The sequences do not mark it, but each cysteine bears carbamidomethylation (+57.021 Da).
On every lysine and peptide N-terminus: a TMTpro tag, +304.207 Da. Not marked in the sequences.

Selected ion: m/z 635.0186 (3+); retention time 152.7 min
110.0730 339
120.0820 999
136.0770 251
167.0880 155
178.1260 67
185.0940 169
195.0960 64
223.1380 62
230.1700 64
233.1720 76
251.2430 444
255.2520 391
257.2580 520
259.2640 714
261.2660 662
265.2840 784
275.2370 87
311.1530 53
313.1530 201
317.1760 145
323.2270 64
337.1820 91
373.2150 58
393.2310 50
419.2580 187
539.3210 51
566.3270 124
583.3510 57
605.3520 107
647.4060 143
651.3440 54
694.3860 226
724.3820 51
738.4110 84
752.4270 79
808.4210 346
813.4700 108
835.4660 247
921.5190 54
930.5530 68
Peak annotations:
738.4110 → y7
835.4660 → y8 +P
419.2580 → b1 +N
566.3270 → b2 +F
694.3860 → b3 +Q
808.4210 → b4 +N
921.5190 → b5 +I
110.0730 → immonium H
120.0820 → immonium F
Assignment: NFQNIFPPSATLHL
ID confidence: confident
Next best: -
PTMs: only the fixed ones; Bonds covered: 7 of 13; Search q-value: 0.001; Observed mass: 1902.034 Da; Specificity: one end was not made by the enzyme; Order not shown by the fragments: P8-L14

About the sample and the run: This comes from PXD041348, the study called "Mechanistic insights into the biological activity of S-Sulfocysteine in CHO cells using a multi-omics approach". The biological material was derived from Cricetulus griseus. Recorded for this sample: run type: fraction series; strain: CHO-K1 GS; material: cells; extract: tryptic peptides, high pH reversed-phase fraction; fraction: fraction 4. Digestion protease: trypsin. Note that the instrument was timsTOF Pro.